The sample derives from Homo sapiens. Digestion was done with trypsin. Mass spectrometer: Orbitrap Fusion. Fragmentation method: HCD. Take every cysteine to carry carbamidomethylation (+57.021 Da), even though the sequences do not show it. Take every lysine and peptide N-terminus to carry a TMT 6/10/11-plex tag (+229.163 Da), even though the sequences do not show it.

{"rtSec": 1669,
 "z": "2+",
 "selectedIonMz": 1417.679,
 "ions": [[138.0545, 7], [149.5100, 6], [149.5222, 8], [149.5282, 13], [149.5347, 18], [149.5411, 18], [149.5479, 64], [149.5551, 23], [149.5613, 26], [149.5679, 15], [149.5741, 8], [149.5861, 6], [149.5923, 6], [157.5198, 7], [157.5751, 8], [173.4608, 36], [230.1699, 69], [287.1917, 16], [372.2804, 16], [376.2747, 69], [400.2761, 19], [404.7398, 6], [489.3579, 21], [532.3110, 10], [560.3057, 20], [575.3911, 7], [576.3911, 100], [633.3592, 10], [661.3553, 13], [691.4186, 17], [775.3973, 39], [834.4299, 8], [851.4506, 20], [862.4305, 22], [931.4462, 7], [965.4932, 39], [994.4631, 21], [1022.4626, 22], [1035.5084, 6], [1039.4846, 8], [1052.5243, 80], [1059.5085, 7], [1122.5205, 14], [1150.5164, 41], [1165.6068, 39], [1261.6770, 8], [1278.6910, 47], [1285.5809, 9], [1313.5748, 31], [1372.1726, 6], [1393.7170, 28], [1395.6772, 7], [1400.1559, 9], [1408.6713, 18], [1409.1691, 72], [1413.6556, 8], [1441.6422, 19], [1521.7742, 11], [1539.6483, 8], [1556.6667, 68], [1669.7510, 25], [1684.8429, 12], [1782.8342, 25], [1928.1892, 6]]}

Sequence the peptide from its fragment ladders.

With a charge of 2+, the precursor at m/z 1417.679 amounts to 2833.343 Da as a neutral molecule.

From the C-terminus, the y series, with water plus one proton (19.018) as its origin:
y1 376.2747: +357.2569 = K(+229.16)
y2 489.3579: +113.0832 = L/I
y3 576.3911: +87.0332 = S
y4 691.4186: +115.0275 = D
y5 851.4506: +160.0320 = C(+57.02)
y6 965.4932: +114.0426 = N
y7 1052.5243: +87.0311 = S
y8 1165.6068: +113.0825 = L/I
y9 1278.6910: +113.0842 = L/I
y10 1393.7170: +115.0260 = D
y11 1521.7742: +128.0572 = Q
y12 1684.8429: +163.0687 = Y
Last y ion to MH+: 1149.51 = an unassigned stretch

Beginning at a proton (1.007), read the b ions from the N-terminus:
b1 287.1917: +286.1844 = G with the terminal +229.16
b2 400.2761: +113.0844 = L/I
b3 560.3057: +160.0296 = C(+57.02)
b4 661.3553: +101.0496 = T
b5 775.3973: +114.0420 = N
b6 862.4305: +87.0332 = S
b7 1022.4626: +160.0321 = C(+57.02)
b8 1150.5164: +128.0538 = Q
b9 1313.5748: +163.0584 = Y
b10 1441.6422: +128.0674 = Q
b11 1556.6667: +115.0245 = D
b12 1669.7510: +113.0843 = L/I
b13 1782.8342: +113.0832 = L/I

Peptide match GLCTNSCQYQDLLSNCDSLK; calc. mass 2833.345 Da. Note that the steps do not separate L from I.

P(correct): 0.99
Matched peaks: cleaved tag (230.1699), b1 (287.1917), a2 (372.2804), y1 (376.2747), b2 (400.2761), y2 (489.3579), a3 (532.3110), b3 (560.3057), y3 (576.3911), a4 (633.3592), b4 (661.3553), y4 (691.4186), b5 (775.3973), y5-NH3 (834.4299), y5 (851.4506), b6 (862.4305), y6 (965.4932), a7 (994.4631), b7 (1022.4626), y7 (1052.5243), a8 (1122.5205), b8 (1150.5164), y8 (1165.6068), y9-NH3 (1261.6770), y9 (1278.6910), a9 (1285.5809), b9 (1313.5748), y10 (1393.7170), p-H2O 2+ (1408.6713), p-NH3 2+ (1409.1691), b10 (1441.6422), y11 (1521.7742), b11-NH3 (1539.6483), b11 (1556.6667), b12 (1669.7510), y12 (1684.8429), b13 (1782.8342)